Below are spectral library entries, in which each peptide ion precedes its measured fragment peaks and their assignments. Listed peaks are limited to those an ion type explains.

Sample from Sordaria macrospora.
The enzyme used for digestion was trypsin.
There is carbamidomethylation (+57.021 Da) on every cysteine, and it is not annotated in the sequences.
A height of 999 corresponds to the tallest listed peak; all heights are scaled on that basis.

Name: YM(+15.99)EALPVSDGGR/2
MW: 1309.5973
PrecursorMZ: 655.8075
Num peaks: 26
136.076 140 imm(Y)
175.118 33 y1
247.107 126 b2-CH4SO
277.085 56 int M(+15.99)E
289.161 156 y3
311.105 137 b2
330.111 14 int M(+15.99)EA-H2O
348.121 81 int M(+15.99)EA
376.152 23 b3-CH4SO
440.148 116 b3
447.187 45 b4-CH4SO
461.206 27 int M(+15.99)EAL
483.190 25 a4
491.219 42 y5
511.185 141 b4
560.270 35 b5-CH4SO
590.287 22 y6
596.275 51 a5
624.270 24 b5
669.330 27 y7-H2O
670.314 23 y7-NH3
687.341 999 y7
800.425 207 y8
871.462 181 y9
982.488 42 y10-H2O
1000.506 385 y10
Conf.: almost certain

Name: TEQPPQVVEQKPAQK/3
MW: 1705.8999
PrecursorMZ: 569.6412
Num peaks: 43
129.103 105 y1-H2O
130.086 19 y1-NH3
147.113 52 y1
195.113 14 int PP
198.124 25 int QP-CO
203.103 354 a2
213.087 26 b2-H2O
226.118 133 int QP
231.097 236 b2
240.097 33 int EQ-H2O
257.161 13 y2-H2O
258.108 32 int EQ
258.145 27 y2-NH3
275.172 21 y2
297.156 31 int PAQ
297.191 15 int KPA
323.170 42 int QPP
325.187 63 int PQV
341.147 24 b3-H2O
346.207 11 y3
359.155 66 b3
422.239 53 int PPQV
424.255 37 int PQVV
425.251 19 y4-H2O
426.236 11 y4-NH3
443.261 308 y4
505.279 16 y9-NH3++
553.299 10 int PQVVE
571.358 50 y5
577.826 14 y10++
626.356 181 y11++
650.353 37 int PPQVVE
699.419 50 y6
729.911 77 y13-H2O++
730.400 72 y13-NH3++
828.459 135 y7
927.526 192 y8
1026.599 124 y9
1137.630 14 y10-NH3
1154.648 22 y10
1251.702 127 y11
1330.740 99 y12-H2O
1348.758 999 y12
Conf.: almost certain

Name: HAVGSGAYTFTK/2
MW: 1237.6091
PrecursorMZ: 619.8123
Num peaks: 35
120.081 152 imm(F)
129.102 131 y1-H2O
130.087 60 y1-NH3
136.076 62 imm(Y)
147.113 123 y1
181.108 348 a2
209.103 999 b2
221.126 12 int TF-CO
230.151 46 y2-H2O
248.160 169 y2
249.123 15 int TF
265.117 14 int YT
273.119 16 int GSGA
290.161 271 b3-H2O
308.171 123 b3
395.230 114 y3
413.697 30 b9-H2O++
422.698 19 b9++
496.277 140 y4
546.754 17 b11++
580.277 96 b7
610.802 31 precursor-H2O++
659.335 83 y5
730.374 26 y6
743.342 98 b8
787.392 67 y7
826.382 90 b9-H2O
844.389 67 b9
874.428 68 y8
913.424 20 y9-H2O
931.454 352 y9
991.461 25 b10
1012.504 45 y10-H2O
1030.520 653 y10
1101.559 292 y11
Conf.: almost certain

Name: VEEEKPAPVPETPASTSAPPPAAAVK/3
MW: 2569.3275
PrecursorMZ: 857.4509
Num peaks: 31
199.108 12 int TP
201.123 26 a2
227.102 58 int PE
229.118 33 b2
238.118 18 int PAS-H2O
240.134 16 int PAA
256.129 30 int PAS
310.138 28 int PET-H2O
328.150 111 int PET
357.178 17 int TPAS
358.161 14 b3
365.220 34 int PAPV
434.239 11 int PPPAA
487.202 15 b4
496.238 38 int PETPA
505.280 30 y11++
556.346 34 y6
653.400 132 y7
750.450 999 y8
783.386 39 b7
821.485 169 y9
862.427 13 b8-H2O
880.433 34 b8
908.523 124 y10
979.509 272 b9
1009.559 55 y11
1096.600 79 y12
1167.633 21 y13
1264.687 160 y14
1289.630 31 b12-NH3
1306.651 143 b12
Conf.: almost certain

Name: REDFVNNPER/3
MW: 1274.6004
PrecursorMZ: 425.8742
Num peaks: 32
112.087 30 imm(R-NH3)
120.081 179 imm(F)
157.108 15 y1-H2O
158.092 13 y1-NH3
175.119 221 y1
192.105 10 y3-H2O++
199.108 12 int PE-CO
201.111 115 y3++
214.118 11 int VN
227.104 24 int PE
229.092 19 int NN
269.124 30 b2-NH3
286.150 166 b2
287.131 12 y2-NH3
304.161 76 y2
383.202 46 y3-H2O
401.175 437 b3
401.217 289 y3
498.230 57 y4-NH3
515.257 180 y4
520.251 56 a4
531.215 12 b4-NH3
548.246 999 b4
612.274 147 y5-NH3
619.318 127 a5
629.299 452 y5
647.313 265 b5
733.362 35 a6
744.327 48 b6-NH3
761.357 372 b6
858.365 48 b7-NH3
875.394 17 b7
Conf.: almost certain

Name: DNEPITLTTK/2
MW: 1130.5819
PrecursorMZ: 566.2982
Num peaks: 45
84.045 19 imm(E-H2O)
84.081 27 imm(K-NH3)
86.097 139 imm(L/I)
88.039 143 a1
102.055 84 imm(E)
129.102 72 y1-H2O
130.086 12 y1-NH3
147.113 63 y1
183.149 110 int PI-CO
187.143 14 int IT-CO
202.082 119 a2
211.144 40 int PI
212.066 147 b2-H2O
213.050 222 b2-NH3
215.139 34 int IT
226.082 16 int NE-H2O
230.077 734 b2
230.149 18 y2-H2O
244.094 32 int NE
248.160 93 y2
294.180 58 int PIT-H2O
298.174 14 int TLT-H2O
312.190 91 int PIT
316.186 11 int TLT
331.124 23 a3
331.197 13 y3-H2O
341.107 11 b3-H2O
342.093 203 b3-NH3
349.208 211 y3
359.119 102 b3
387.241 78 y7++
425.276 15 int PITL
439.147 36 b4-NH3
444.281 18 y4-H2O
462.291 126 y4
526.323 61 int PITLT
545.327 19 y5-H2O
563.339 371 y5
627.367 14 int PITLTT
658.416 16 y6-H2O
676.423 220 y6
755.464 54 y7-H2O
773.476 999 y7
884.505 88 y8-H2O
902.514 113 y8
Conf.: almost certain